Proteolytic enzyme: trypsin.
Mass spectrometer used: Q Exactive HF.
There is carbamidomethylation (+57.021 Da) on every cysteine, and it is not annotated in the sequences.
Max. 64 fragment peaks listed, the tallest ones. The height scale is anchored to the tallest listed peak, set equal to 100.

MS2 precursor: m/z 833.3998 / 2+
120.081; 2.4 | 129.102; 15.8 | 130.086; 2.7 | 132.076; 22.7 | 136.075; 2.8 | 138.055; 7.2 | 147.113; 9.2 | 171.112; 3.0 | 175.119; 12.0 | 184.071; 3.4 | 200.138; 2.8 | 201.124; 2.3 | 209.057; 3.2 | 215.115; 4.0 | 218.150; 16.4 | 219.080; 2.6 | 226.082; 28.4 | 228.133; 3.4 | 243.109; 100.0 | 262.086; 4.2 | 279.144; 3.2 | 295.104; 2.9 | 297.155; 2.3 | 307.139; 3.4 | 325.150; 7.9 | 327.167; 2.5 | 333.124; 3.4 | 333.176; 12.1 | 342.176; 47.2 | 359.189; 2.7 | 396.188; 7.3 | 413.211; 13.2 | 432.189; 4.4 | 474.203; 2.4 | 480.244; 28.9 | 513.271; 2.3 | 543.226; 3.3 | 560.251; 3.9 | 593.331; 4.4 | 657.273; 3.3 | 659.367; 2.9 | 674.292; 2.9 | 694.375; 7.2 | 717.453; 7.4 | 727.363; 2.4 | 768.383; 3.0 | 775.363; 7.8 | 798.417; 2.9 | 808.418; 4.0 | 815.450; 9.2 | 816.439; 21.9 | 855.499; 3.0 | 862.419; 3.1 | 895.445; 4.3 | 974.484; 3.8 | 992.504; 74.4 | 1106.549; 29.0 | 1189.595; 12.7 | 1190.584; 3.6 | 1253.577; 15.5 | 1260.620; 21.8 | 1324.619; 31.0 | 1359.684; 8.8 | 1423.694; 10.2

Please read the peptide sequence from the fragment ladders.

Precursor m/z = 833.3998, charge = 2+, neutral mass = 1664.785 Da.

From the C-terminus, the y series, with water plus one proton (19.018) as its origin:
y1 147.113: +128.095 = K
y2 218.150: +71.037 = A
y3 333.176: +115.026 = D
y4 480.244: +147.068 = F
y5 593.331: +113.087 = L/I
y6 694.375: +101.044 = T
y7 808.418: +114.043 = N
y8 895.445: +87.027 = S
y9 992.504: +97.059 = P
y10 1106.549: +114.045 = N
y11 1253.577: +147.028 = M(+15.99)
y12 1324.619: +71.042 = A
y13 1423.694: +99.075 = V
Subtracting the last y ion from MH+: 242.10 = possibly N + Q

Start at 1.007 (a proton) and follow the b series from the N-terminus:
b2 243.109: +242.102 = possibly N + Q
b3 342.176: +99.067 = V
b4 413.211: +71.035 = A
b5 560.251: +147.040 = M(+15.99)
b6 674.292: +114.041 = N

These steps get as far as [242.102]VAM[Oxidation]NPSNTLFDAK, leaving the gaps open. Mass does not tell L from I, so L stands for either.

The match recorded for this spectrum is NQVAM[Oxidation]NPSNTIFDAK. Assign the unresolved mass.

NQ weighs 242.102, for the gap of 242.102.
Whole peptide: calculated 1664.783 Da, measured 1664.785.

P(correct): 99%
Fragment assignments:
b2	243.109
y9	992.504
b3	342.176
y12	1324.619
y10	1106.549
y4	480.244
b2-NH3	226.082
y12-CH4SO	1260.620
y2	218.150
y1-H2O	129.102
y11	1253.577
b4	413.211
y3	333.176
y13	1423.694
y1	147.113
y13-CH4SO	1359.684
b3-NH3	325.150
b4-NH3	396.188
y6	694.375
internal VAM[Oxidation]N	432.189
y5	593.331
y8	895.445
internal M[Oxidation]N	262.086
a2	215.115
y7	808.418
b5	560.251
y9-H2O	974.484
internal AM[Oxidation]N	333.124
internal QV	228.133
b5-NH3	543.226
internal VA	171.112
b6	674.292
y2-H2O	200.138
y1-NH3	130.086
internal AM[Oxidation]	219.080
imm. F	120.081
y2-NH3	201.124